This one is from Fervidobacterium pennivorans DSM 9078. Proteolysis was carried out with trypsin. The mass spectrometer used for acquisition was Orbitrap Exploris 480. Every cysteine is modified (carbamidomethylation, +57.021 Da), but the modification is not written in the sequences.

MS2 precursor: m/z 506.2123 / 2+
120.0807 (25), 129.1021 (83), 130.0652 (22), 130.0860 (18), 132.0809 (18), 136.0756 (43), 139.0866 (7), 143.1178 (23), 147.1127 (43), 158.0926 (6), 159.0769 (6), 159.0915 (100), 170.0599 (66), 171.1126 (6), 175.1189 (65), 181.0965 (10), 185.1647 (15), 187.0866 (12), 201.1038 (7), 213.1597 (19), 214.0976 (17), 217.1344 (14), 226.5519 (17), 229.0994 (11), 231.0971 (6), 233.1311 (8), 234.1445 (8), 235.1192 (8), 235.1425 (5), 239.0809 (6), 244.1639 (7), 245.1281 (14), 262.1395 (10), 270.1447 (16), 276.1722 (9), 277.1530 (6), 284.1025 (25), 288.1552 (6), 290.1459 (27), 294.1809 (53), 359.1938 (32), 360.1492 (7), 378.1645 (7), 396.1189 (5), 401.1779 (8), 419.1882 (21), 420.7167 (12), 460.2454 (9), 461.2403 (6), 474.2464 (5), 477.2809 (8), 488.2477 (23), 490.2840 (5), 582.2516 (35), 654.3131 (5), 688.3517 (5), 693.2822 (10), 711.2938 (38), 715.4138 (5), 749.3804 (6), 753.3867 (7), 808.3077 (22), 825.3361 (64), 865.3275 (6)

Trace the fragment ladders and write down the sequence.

Precursor m/z 506.2123 at 2+ works out to 1010.410 Da neutral mass.

We read the y series from the C-terminus, starting from water plus a proton (19.018):
y1 175.1189: +156.1011 = R
y2 290.1459: +115.0270 = D
y3 419.1882: +129.0423 = E
y4 582.2516: +163.0634 = Y
y5 711.2938: +129.0422 = E
y6 825.3361: +114.0423 = N
Difference between MH+ and the last y ion: 186.08 = W

The spectrum matches WNEYEDR, whose calculated mass is 1010.409 Da.

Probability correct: 99%
Explained peaks:
y1: 175.1189
y2: 290.1459
y3: 419.1882
y4: 582.2516
y5: 711.2938
y6: 825.3361
y1-NH3: 158.0926
y3-H2O: 401.1779
y5-H2O: 693.2822
y6-NH3: 808.3077
b2-NH3: 284.1025
imm(Y): 136.0756
imm(W): 159.0915